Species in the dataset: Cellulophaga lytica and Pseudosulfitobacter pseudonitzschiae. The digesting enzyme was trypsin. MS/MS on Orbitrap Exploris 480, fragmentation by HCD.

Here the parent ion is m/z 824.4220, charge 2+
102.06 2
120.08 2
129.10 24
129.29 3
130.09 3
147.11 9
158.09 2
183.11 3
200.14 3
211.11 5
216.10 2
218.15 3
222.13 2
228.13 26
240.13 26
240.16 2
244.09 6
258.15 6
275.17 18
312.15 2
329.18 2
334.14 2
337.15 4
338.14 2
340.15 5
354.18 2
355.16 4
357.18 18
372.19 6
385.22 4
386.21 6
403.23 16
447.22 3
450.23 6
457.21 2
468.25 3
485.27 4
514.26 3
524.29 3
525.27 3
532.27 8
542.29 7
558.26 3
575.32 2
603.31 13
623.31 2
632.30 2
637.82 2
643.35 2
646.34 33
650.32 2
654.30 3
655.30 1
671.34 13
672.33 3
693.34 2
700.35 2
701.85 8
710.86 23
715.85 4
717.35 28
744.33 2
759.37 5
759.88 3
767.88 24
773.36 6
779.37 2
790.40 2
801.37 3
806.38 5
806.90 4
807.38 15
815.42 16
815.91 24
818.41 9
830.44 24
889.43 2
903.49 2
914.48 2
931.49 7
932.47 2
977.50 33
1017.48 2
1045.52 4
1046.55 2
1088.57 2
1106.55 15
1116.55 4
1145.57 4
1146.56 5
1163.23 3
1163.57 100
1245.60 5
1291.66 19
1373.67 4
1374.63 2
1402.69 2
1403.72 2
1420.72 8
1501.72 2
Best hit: LNEKGEFLNAEQGAK
Probability: 0.99
Share of listed intensity explained: 82%; Backbone bonds with an ion: 14 of 14; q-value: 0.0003; From protein: Phosphoglucosamine mutase (Celly_2816, F0RBI3); Residues: 118-132; Neutral mass: 1646.829 Da
Matched peaks: y11 (1163.57), y9 (977.50), y12^2 (646.34), y7 (717.35), b2 (228.13), precursor-NH3^2 (815.91), y1-H2O (129.10), y8 (830.44), y14^2 (767.88), y13^2 (710.86), y12 (1291.66), b3 (357.18), y3 (275.17), y4 (403.23), precursor-H2O^2 (815.42), y10 (1106.55), y6 (603.31), b6 (671.34), y1 (147.11), b7 (818.41), y5 (532.27), y13-H2O^2 (701.85), y13 (1420.72), b5 (542.29), b8 (931.49), int. NE (244.09), y3-NH3 (258.15), int. NEK (372.19), y4-NH3 (386.21), b2-NH3 (211.11), y14-NH3^2 (759.37), b11 (1245.60), y11-H2O 13C (1146.56), b3-NH3 (340.15), b13^2 (715.85), y11-H2O (1145.57), b4 (485.27), b12 (1373.67), y4-H2O (385.22), y1-NH3 (130.09), y2 (218.15), b4-NH3 (468.25), b5-H2O (524.29), y5-H2O (514.26), b6-NH3 (654.30), b5-NH3 (525.27), int. GEFL (447.22), a2 (200.14), int. NEK-H2O (354.18), b14 (1501.72), b11^2 (623.31), imm. E (102.06), a3 (329.18), int. GEF (334.14), a8 (903.49), y13-H2O (1402.69), y12-NH3^2 (637.82), imm. F (120.08), int. NE-CO (216.10)